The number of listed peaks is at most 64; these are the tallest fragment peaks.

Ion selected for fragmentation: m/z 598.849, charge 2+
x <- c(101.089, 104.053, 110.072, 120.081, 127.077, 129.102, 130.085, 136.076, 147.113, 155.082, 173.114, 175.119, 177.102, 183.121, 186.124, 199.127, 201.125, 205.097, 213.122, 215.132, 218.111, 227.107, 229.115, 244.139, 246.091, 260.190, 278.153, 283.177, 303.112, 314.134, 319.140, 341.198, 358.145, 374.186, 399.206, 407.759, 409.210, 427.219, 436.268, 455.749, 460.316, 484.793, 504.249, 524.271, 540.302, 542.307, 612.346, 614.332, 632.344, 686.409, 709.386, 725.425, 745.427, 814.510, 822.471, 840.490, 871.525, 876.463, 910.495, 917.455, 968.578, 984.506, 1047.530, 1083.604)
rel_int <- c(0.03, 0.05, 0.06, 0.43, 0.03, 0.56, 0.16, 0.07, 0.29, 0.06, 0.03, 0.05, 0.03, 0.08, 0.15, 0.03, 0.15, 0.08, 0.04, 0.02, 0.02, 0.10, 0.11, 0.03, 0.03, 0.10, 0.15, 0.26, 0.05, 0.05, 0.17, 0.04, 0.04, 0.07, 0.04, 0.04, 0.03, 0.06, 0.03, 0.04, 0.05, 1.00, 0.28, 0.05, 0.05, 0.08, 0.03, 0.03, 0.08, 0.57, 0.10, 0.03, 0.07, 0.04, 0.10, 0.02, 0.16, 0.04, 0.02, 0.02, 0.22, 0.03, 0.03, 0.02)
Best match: IDPGKPESILK - high, 99%
Mods: none | Chemical formula: C54H93N13O17 | Calculated mass: 1195.6812 Da | Explained intensity: 59% | Bonds covered: 7 of 10 | Neutral mass: 1195.683 Da | Order not fixed by the main ion series: P6-E7, S8-L10
Peak annotations: 484.793 y9 2+ | 686.409 y6 | 129.102 y1-H2O | 147.113 y1 | 283.177 int(PGK) | 968.578 y9 | 871.525 y8 | 130.085 y1-NH3 | 201.125 a2 | 186.124 int(GK) | 229.115 b2 | 542.307 y10 2+ | 427.219 int(PESI) | 155.082 int(PG) | 460.316 y4 | 540.302 int(PESIL) | 314.134 int(PES) | 407.759 y7 2+ | 814.510 y7 | 436.268 y8 2+ | 1083.604 y10
Likely co-fragmented peptide: FGNMLKPEMK/2 at m/z 597.80, with 205.097 b2 | 278.153 y2 | 319.140 b3 | 504.249 y4 | 632.344 y5 | 745.427 y6 | 876.463 y7 | 917.455 b8 | 1047.530 y9

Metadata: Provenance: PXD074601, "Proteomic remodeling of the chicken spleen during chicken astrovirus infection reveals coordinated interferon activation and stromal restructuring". The biological material was derived from Gallus gallus. Sample conditions: strain: specific-pathogen-free White Leghorn; material: spleen; time: 4 days post-infection. The proteins underwent trypsin digestion. Instrument of acquisition: Q Exactive.